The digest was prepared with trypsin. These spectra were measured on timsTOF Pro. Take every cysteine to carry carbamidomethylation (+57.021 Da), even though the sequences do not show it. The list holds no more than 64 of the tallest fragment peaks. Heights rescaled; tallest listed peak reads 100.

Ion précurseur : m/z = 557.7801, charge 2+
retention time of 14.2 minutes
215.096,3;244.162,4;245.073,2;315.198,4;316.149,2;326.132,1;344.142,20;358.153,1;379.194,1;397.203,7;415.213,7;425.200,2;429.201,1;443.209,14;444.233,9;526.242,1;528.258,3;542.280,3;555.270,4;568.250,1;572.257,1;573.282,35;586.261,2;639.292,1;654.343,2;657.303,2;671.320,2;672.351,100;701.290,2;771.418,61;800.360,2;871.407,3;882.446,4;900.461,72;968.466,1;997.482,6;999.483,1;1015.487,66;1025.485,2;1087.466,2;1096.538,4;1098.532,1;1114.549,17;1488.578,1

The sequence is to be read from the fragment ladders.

The precursor is at m/z 557.7801, its charge is 2+, and its neutral mass is 1113.546 Da.

y-ion ladder, read starting at the C-terminus, from H2O plus a proton (19.018):
y2 244.162: +225.144 = a gap, perhaps K + P
y3 315.198: +71.036 = A
y5 573.282: +258.084 = a mass that would fit E + E
y6 672.351: +99.069 = V
y7 771.418: +99.067 = V
y8 900.461: +129.043 = E
y9 1015.487: +115.026 = D
From the final y ion to the whole peptide (MH+): 99.07 = V

b ions, from the N-terminus, starting at a proton (1.007):
b 344.142: +343.135 = an open gap
b 443.209: +99.067 = V
b 542.280: +99.071 = V
b 671.320: +129.040 = E
b 800.360: +129.040 = E
b 871.407: +71.047 = A
MH+ minus water minus the last b ion: 225.14 = a gap, perhaps K + P

So far the sequence reads VDEVVEEA<gap 225.144>, with masses in place of the unread parts.

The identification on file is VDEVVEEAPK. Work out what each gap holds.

225.144 = PK (calculated 225.148)
The peptide's calculated mass is 1113.555 Da.

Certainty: almost certain, 99%
Explained peaks:
244.16	y2+
245.07	int(DE)
315.20	y3+
316.15	a3+
326.13	b3-H2O+
344.14	b3+
415.21	a4+
425.20	b4-H2O+
443.21	b4+
542.28	b5+
555.27	y5-H2O+
573.28	y5+
654.34	y6-H2O+
671.32	b6+
672.35	y6+
771.42	y7+
800.36	b7+
871.41	b8+
882.45	y8-H2O+
900.46	y8+
997.48	y9-H2O+
1015.49	y9+
1114.55	precursor+